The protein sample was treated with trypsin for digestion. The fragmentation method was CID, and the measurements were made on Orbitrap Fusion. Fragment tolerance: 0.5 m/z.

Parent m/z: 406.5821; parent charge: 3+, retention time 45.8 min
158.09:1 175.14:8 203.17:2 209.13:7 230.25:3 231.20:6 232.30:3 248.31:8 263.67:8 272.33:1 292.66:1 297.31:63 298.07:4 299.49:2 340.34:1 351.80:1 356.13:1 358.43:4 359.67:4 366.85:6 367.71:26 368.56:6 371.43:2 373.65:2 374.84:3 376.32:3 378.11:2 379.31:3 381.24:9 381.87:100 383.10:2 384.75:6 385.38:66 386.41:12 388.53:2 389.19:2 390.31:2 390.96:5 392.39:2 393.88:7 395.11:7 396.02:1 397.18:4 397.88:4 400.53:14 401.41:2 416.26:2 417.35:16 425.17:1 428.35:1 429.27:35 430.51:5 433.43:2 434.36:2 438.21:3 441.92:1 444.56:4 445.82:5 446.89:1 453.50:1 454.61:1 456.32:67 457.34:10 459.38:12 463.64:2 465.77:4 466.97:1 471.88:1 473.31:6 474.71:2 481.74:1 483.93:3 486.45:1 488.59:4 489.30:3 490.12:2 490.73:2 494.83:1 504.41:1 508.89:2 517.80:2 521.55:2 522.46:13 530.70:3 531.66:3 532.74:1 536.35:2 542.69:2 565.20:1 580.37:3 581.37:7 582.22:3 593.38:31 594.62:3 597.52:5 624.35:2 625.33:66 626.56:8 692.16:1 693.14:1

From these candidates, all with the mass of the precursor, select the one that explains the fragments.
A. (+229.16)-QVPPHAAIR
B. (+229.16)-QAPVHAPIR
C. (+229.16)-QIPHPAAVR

Answer: B

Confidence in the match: very strong, 99%
Matched peaks: y1 175.14, b3++ 263.67, y5++ 297.31, b5++ 381.87, y3 385.38, y3 13C 386.41, p-H2O+++ 400.53, b6++ 417.35, b2 429.27, y4 456.32, y4 13C 457.34, b8++ 522.46, y5 593.38, b4 625.33